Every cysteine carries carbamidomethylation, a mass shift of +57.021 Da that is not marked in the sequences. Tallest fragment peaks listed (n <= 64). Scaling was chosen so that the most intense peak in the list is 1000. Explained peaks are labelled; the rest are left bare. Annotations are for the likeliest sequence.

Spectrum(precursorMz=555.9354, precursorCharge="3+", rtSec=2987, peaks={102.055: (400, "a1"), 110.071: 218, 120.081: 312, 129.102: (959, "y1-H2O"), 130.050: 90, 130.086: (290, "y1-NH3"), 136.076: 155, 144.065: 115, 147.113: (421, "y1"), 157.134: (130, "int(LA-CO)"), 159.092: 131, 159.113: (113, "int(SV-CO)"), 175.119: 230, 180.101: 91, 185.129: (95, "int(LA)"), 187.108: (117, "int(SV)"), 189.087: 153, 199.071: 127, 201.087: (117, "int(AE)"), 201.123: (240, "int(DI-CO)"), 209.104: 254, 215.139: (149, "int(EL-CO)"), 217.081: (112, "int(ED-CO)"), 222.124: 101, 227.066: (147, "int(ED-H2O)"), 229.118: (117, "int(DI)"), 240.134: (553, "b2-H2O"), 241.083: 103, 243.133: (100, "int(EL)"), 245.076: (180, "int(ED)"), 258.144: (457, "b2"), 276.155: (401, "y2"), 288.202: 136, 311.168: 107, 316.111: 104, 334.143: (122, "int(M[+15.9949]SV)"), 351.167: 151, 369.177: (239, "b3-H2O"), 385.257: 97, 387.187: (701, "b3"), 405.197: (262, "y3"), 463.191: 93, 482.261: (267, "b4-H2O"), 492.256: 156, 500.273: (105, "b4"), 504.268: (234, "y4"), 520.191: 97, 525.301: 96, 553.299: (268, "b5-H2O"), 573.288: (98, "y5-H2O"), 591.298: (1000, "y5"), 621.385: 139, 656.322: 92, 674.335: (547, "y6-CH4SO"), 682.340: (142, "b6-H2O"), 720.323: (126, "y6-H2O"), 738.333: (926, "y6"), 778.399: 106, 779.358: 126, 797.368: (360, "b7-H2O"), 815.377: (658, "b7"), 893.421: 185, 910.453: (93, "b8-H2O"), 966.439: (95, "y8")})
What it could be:
1. EKELAEDIM[+15.9949]SVEEK - 0.99
Elemental formula: C69H116N16O29S
Calculated mass: 1664.7815 Da
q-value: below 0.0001
Organism: Homo sapiens
Precursor neutral mass: 1664.784 Da
Order not fixed by the main ion series: E1-K2, A5-E6

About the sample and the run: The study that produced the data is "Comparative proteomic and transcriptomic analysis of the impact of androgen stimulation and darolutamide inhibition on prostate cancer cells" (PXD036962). Species of origin: Homo sapiens. Experimental condition: strain: VCaP; material: prostate cancer cell line. The proteins underwent trypsin digestion. Spectra were recorded on Q Exactive Plus using HCD fragmentation.